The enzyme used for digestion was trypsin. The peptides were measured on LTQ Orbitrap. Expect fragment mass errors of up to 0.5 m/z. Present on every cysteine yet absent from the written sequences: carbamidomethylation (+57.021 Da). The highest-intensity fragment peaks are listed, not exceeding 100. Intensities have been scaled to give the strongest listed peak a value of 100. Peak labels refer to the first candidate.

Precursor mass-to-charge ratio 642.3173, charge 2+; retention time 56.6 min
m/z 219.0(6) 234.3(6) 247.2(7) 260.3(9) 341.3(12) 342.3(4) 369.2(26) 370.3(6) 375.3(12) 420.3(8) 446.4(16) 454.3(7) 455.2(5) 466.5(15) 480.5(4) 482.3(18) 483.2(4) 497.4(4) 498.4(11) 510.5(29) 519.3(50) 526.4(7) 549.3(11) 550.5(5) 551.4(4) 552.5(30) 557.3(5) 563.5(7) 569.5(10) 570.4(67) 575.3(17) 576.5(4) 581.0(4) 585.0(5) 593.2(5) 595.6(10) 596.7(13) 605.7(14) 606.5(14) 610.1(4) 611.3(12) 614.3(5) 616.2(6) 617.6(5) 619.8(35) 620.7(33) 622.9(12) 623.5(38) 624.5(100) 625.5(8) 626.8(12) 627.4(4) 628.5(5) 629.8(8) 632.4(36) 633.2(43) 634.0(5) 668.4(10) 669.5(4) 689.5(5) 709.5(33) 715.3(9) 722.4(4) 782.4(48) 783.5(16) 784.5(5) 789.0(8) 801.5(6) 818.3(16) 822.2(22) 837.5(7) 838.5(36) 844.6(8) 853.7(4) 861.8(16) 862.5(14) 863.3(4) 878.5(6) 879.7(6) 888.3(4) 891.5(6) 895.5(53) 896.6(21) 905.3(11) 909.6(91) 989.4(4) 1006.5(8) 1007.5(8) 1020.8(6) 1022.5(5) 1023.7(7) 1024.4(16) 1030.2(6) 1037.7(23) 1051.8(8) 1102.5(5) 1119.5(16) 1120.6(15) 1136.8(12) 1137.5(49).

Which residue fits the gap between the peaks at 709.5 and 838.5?
The difference is 129.0, which corresponds to glutamate (E), residue mass 129.0.

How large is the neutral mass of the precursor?
From (m/z − 1.00728) × 2 we get 1282.620 Da.

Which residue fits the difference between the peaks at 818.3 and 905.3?
The observed gap, 87.0, agrees with the residue mass of serine (S), 87.0.

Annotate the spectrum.
y4	466.5
y5 +E	595.6
y6 +N	709.5
y7 +E	838.5
y8 +A	909.6
y9 +Q	1037.7
y9^2+	519.3
b2 +DM	247.2
b3 +Q	375.3
b5 +AE	575.3
b7 +NE	818.3
b8 +S	905.3
y8-H2O	891.5
b5-H2O	557.3
b8-NH3	888.3
y8-H2O^2+ or b4	446.4
precursor-H2O^2+	633.2
b5 isotope	576.5

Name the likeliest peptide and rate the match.
DMQAENESLIK[Label:13C(6)] - firm, 99%

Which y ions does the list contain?
y4, y5, y6, y7, y8 and y9.

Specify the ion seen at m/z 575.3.
m/z 575.3, ion b5, the first 5 residues (DMQAE), charge 1+.

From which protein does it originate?
Intracellular protein transport protein USO1 (USO1, P25386), residues 973 to 983.